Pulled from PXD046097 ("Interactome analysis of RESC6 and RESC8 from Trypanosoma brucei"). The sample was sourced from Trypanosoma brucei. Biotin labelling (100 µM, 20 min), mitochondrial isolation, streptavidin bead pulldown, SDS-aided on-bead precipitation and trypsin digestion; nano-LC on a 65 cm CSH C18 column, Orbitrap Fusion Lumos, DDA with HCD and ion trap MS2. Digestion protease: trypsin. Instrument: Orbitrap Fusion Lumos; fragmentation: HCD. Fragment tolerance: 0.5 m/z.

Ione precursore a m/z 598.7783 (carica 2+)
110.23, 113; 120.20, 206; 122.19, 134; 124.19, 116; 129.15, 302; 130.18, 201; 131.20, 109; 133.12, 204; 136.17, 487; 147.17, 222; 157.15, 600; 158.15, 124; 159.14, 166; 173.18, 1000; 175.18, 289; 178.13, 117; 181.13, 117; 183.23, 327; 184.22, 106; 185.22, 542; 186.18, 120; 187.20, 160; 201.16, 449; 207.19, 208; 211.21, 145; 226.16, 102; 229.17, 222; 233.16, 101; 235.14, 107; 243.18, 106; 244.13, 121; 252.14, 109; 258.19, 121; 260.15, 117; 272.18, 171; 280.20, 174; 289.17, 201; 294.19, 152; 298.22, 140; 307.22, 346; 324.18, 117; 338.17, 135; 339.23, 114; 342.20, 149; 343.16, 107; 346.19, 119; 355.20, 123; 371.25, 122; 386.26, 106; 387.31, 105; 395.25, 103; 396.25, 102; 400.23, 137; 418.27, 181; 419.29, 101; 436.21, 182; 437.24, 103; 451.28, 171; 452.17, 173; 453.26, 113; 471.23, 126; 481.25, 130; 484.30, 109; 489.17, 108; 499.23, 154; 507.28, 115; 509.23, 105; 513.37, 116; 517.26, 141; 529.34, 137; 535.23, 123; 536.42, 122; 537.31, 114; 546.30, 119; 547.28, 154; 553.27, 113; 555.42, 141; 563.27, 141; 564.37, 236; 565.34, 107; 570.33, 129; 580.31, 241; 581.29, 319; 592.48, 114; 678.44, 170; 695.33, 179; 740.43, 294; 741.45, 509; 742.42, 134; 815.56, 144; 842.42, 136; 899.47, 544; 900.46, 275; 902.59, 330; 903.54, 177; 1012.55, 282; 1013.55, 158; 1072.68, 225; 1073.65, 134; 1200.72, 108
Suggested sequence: SPLGFMQEC[Carbamidomethyl]K
Confidence in the match: very high, 99%
Also possible: none
PTMs: carbamidomethylation on C9
Formula: C51H81N13O16S2
Share of listed intensity explained: 30%
Bond coverage: 9 of 9
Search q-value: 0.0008
Protein: Lanosterol 14-alpha-demethylase (Tb11.02.4080, Q385E8)
Protein positions: 51-60
Protein's organism: Trypanosoma brucei
Fragment assignments: 147.17 y1 +K | 307.22 y2 +C[Carbamidomethyl] | 436.21 y3 +E | 564.37 y4 +Q | 695.33 y5 +M | 842.42 y6 +F | 899.47 y7 +G | 1012.55 y8 +L | 555.42 y9(2+) +P | 185.22 b2 +SP | 298.22 b3 +L | 355.20 b4 +G | 129.15 y1-H2O | 289.17 y2-H2O | 418.27 y3-H2O | 547.28 y4-NH3 | 280.20 b3-H2O | 484.30 b5-H2O | 157.15 a2 | 546.30 y4-H2O or y9-H2O(2+) | 120.20 imm F | 565.34 y4 iso1 | 900.46 y7 iso1 | 1013.55 y8 iso1